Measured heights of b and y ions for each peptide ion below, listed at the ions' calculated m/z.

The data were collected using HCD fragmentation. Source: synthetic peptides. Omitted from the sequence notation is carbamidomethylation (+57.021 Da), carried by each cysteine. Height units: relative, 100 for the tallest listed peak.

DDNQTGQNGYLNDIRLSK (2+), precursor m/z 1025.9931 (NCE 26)
* 147.113 8% "y1"
* 234.145 13% "y2"
* 347.229 12% "y3"
* 473.163 7% "b4"
* 503.330 13% "y4"
* 574.210 13% "b5"
* 616.414 70% "y5"
* 731.441 10% "y6"
* 789.915 28% "y14 2+"
* 845.484 39% "y7"
* 853.945 11% "y15 2+"
* 910.966 100% "y16 2+"
* 958.568 32% "y8"
* 968.480 63% "y17 2+"
* 1121.631 11% "y9"
* 1178.653 29% "y10"
* 1292.696 14% "y11"
* 1420.754 9% "y12"
* 1435.572 9% "b13"
* 1477.776 29% "y13"

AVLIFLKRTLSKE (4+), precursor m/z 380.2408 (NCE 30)
* 148.060 6% "y1"
* 171.113 11% "b2"
* 276.155 8% "y2"
* 363.187 5% "y3"
* 374.561 7% "y9 3+"
* 412.255 6% "y10 3+"
* 431.261 10% "y7 2+"
* 449.950 4% "y11 3+"
* 487.803 50% "y8 2+"
* 544.349 10% "b5"
* 561.338 100% "y9 2+"
* 577.319 1% "y5"
* 617.880 39% "y10 2+"
* 674.422 8% "y11 2+"
* 733.420 5% "y6"
* 861.515 9% "y7"
* 974.599 9% "y8"
* 1121.668 2% "y9"

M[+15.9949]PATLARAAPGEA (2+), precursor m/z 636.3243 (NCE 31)
* 245.095 48% "b2"
* 276.119 5% "y3"
* 316.133 30% "b3"
* 373.172 100% "y4"
* 417.180 9% "b4"
* 444.209 7% "y5"
* 450.242 15% "b9 2+"
* 498.768 4% "b10 2+"
* 527.279 4% "b11 2+"
* 562.807 9% "y12 2+"
* 591.800 15% "b12 2+"
* 671.347 12% "y7"
* 742.384 38% "y8"
* 757.403 5% "b7"
* 828.440 5% "b8"
* 855.468 38% "y9"
* 899.477 57% "b9"
* 956.516 86% "y10"
* 1027.553 50% "y11"
* 1053.551 3% "b11"
* 1124.606 29% "y12"

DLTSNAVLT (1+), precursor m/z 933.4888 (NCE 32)
* 229.118 15% "b2"
* 233.150 2% "y2"
* 330.166 17% "b3"
* 531.241 8% "b5"
* 602.278 100% "b6"
* 701.346 20% "b7"

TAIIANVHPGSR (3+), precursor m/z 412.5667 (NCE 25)
* 173.092 52% "b2"
* 175.119 2% "y1"
* 208.616 1% "y4 2+"
* 277.146 9% "y5 2+"
* 286.176 13% "b3"
* 319.172 2% "y3"
* 326.680 3% "y6 2+"
* 383.701 19% "y7 2+"
* 416.225 63% "y4"
* 419.220 100% "y8 2+"
* 475.762 95% "y9 2+"
* 532.304 54% "y10 2+"
* 553.284 33% "y5"
* 567.823 8% "y11 2+"
* 652.353 8% "y6"
* 766.395 11% "y7"
* 837.433 23% "y8"
* 950.517 2% "y9"

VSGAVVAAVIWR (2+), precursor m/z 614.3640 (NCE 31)
* 175.119 14% "y1"
* 187.108 16% "b2"
* 244.129 14% "b3"
* 315.166 70% "b4"
* 361.198 9% "y2"
* 414.235 34% "b5"
* 457.285 3% "y8 2+"
* 474.282 12% "y3"
* 513.303 6% "b6"
* 573.351 14% "y4"
* 584.340 2% "b7"
* 644.388 33% "y5"
* 655.377 3% "b8"
* 715.425 82% "y6"
* 814.493 100% "y7"
* 913.562 42% "y8"
* 984.599 6% "y9"
* 1041.620 24% "y10"
* 1128.652 13% "y11"

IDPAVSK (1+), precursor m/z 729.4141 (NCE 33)
* 147.113 4% "y1"
* 229.118 3% "b2"
* 234.145 26% "y2"
* 326.171 8% "b3"
* 333.213 22% "y3"
* 397.208 20% "b4"
* 404.250 6% "y4"
* 496.277 14% "b5"
* 501.303 100% "y5"
* 583.309 3% "b6"
* 616.330 5% "y6"

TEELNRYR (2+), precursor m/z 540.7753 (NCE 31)
* 175.119 52% "y1"
* 231.098 67% "b2"
* 304.667 1% "y4 2+"
* 338.182 21% "y2"
* 360.140 32% "b3"
* 361.209 48% "y5 2+"
* 372.188 1% "b6 2+"
* 425.730 100% "y6 2+"
* 473.224 5% "b4"
* 490.251 15% "y7 2+"
* 494.283 2% "y3"
* 608.326 8% "y4"
* 721.410 6% "y5"
* 743.368 23% "b6"
* 850.453 12% "y6"
* 906.432 19% "b7"